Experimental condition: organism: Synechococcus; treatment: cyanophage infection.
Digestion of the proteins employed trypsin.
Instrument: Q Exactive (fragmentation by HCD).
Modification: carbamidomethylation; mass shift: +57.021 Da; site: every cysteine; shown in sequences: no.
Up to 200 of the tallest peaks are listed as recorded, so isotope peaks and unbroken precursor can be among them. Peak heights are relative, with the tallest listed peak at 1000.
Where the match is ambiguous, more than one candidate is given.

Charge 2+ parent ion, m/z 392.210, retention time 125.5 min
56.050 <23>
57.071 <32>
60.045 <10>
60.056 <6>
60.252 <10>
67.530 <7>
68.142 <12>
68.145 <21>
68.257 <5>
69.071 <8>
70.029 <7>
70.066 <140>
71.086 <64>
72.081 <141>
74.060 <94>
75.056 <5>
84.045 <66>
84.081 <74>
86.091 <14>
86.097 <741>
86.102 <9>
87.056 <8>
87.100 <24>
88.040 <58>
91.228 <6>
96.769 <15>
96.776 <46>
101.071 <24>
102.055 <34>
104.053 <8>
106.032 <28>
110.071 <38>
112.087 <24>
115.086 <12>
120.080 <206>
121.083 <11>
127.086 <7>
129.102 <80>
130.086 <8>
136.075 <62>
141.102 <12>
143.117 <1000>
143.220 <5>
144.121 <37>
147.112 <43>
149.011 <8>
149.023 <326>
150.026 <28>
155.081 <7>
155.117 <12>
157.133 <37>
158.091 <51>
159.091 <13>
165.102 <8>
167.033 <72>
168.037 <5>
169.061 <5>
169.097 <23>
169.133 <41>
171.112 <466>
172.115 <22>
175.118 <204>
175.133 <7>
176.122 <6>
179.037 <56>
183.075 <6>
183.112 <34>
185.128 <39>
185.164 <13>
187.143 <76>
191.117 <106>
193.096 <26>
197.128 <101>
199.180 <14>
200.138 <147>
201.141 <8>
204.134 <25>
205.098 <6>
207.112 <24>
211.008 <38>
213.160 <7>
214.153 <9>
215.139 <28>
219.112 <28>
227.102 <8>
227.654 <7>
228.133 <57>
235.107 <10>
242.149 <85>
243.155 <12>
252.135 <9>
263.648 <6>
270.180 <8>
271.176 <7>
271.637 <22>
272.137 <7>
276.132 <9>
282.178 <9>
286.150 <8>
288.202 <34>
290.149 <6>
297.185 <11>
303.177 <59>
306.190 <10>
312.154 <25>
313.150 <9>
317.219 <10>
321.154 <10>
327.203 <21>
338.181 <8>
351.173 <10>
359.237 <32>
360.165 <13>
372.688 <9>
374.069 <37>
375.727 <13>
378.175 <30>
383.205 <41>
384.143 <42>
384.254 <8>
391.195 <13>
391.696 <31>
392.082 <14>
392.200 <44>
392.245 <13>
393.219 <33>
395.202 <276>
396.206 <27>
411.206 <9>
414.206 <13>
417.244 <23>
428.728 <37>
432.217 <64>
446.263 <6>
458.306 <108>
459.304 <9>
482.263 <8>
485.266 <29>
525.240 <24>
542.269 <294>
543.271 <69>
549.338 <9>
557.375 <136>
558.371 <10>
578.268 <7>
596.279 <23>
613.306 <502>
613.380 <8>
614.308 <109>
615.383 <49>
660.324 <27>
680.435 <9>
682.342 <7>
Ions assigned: 86.097 = imm L/I, 87.100 = imm L/I isotope, 112.087 = imm R-NH3, 120.080 = imm F, 121.083 = imm F isotope, 136.075 = imm Y, 143.117 = a2, 144.121 = a2 isotope, 157.133 = int(LA-CO), 158.091 = y1-NH3, 171.112 = b2, 172.115 = b2 isotope, 175.118 = y1, 176.122 = y1 isotope, 185.128 = int(LA), 191.117 = int(AF-CO), 205.098 = int(FG), 214.153 = a3, 219.112 = int(AF), 242.149 = b3, 243.155 = b3 isotope, 271.637 = y4^2, 272.137 = y4^2 isotope, 276.132 = int(AFG), 321.154 = y2-NH3, 338.181 = y2, 378.175 = y3-NH3, 383.205 = prec-H2O^2, 395.202 = y3, 396.206 = y3 isotope, 525.240 = y4-NH3, 542.269 = y4, 543.271 = y4 isotope, 596.279 = y5-NH3, 613.306 = y5, 614.308 = y5 isotope
Top candidate: GLAFGYR (likely)
Measured neutral mass: 782.405 Da